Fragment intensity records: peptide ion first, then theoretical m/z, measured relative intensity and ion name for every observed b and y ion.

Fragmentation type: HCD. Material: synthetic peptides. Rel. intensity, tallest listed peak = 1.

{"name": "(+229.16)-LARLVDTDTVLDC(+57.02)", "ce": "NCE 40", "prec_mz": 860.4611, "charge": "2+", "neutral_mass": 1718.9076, "mass_to_charge": [179.048,294.075,343.254,407.159,414.291,449.290,499.813,557.327,570.393,607.851,657.385,683.477,713.927,771.440,782.545,897.572,1113.646,1214.694,1313.763], "int": [0.370,0.250,0.190,0.020,0.060,0.430,0.030,1.000,0.040,0.330,0.100,0.030,0.040,0.070,0.040,0.280,0.410,0.120,0.050], "annotation": ["y(1)","y(2)","b(1)","y(3)","b(2)","b(6)++","b(7)++","b(8)++","b(3)","b(9)++","b(10)++","b(4)","b(11)++","b(12)++","b(5)","b(6)","b(8)","b(9)","b(10)"]}

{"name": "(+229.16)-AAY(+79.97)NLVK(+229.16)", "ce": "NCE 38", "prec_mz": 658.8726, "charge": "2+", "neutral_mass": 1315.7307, "mass_to_charge": [301.207,372.244,376.276,475.344,588.428,615.274,702.471,729.317,842.401,941.469,945.501,1016.538], "int": [0.500,0.190,1.000,0.280,0.120,0.100,0.130,0.200,0.290,0.330,0.090,0.180], "annotation": ["b(1)","b(2)","y(1)","y(2)","y(3)","b(3)","y(4)","b(4)","b(5)","b(6)","y(5)","y(6)"]}

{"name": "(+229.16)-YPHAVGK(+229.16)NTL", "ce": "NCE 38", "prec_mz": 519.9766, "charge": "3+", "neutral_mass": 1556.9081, "mass_to_charge": [233.150,314.176,349.695,393.234,399.229,427.740,490.286,583.348,606.369,627.345,698.382,704.450,761.472,860.540,931.577], "int": [0.010,1.000,0.330,0.360,0.030,0.020,0.180,0.020,0.010,0.090,0.020,0.020,0.160,0.080,0.040], "annotation": ["y(2)","b(3)++","b(4)++","b(1)","b(5)++","b(6)++","b(2)","y(9)++","b(7)++","b(3)","b(4)","y(4)","y(5)","y(6)","y(7)"]}

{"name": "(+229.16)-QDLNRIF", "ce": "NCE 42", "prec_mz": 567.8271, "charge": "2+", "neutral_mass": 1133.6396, "mass_to_charge": [166.086,279.170,358.229,428.746,435.271,473.256,485.288,549.314,586.340,662.398,700.383,777.425], "int": [0.090,0.040,0.190,0.340,0.060,1.000,0.030,0.050,0.290,0.400,0.240,0.100], "annotation": ["y(1)","y(2)","b(1)","b(5)++","y(3)","b(2)","b(6)++","y(4)","b(3)","y(5)","b(4)","y(6)"]}